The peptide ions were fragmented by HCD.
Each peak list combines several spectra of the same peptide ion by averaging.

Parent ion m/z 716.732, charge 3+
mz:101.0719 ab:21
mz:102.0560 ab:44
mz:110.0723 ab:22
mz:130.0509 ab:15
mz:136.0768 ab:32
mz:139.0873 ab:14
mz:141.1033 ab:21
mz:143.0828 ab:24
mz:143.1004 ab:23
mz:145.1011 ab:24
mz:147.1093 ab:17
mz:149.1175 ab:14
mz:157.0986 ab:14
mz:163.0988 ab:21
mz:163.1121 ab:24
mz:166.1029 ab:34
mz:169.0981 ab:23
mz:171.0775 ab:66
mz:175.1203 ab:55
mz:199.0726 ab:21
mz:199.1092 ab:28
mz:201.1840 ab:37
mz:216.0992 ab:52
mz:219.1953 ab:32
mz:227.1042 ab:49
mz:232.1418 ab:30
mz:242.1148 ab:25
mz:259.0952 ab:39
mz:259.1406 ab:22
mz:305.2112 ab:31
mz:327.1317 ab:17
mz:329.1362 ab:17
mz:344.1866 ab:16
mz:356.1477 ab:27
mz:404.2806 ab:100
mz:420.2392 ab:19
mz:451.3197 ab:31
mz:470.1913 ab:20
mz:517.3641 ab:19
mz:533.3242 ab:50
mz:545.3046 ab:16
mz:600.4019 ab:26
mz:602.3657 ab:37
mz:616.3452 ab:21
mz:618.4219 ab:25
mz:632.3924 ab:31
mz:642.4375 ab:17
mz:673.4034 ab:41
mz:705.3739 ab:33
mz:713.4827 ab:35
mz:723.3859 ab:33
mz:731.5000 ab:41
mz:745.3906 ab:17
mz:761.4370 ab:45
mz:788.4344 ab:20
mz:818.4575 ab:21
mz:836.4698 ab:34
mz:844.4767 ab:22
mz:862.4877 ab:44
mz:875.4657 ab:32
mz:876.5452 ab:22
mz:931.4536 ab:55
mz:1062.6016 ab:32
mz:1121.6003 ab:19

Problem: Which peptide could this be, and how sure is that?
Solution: [iTRAQ8plex]-VLTLPATGSESN[Deamidated]AGAVISR
Conf.: secure, 99%

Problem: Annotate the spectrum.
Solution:
  175.12 y1
  602.37 y6
  673.40 y7
  788.43 y8
  875.47 y9
  404.28 b1
  517.36 b2
  618.42 b3
  731.50 b4
  600.40 b3-H2O
  713.48 b4-H2O
  102.06 imm(E)
  305.21 tag ion

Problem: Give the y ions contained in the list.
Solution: y1, y6, y7, y8 and y9.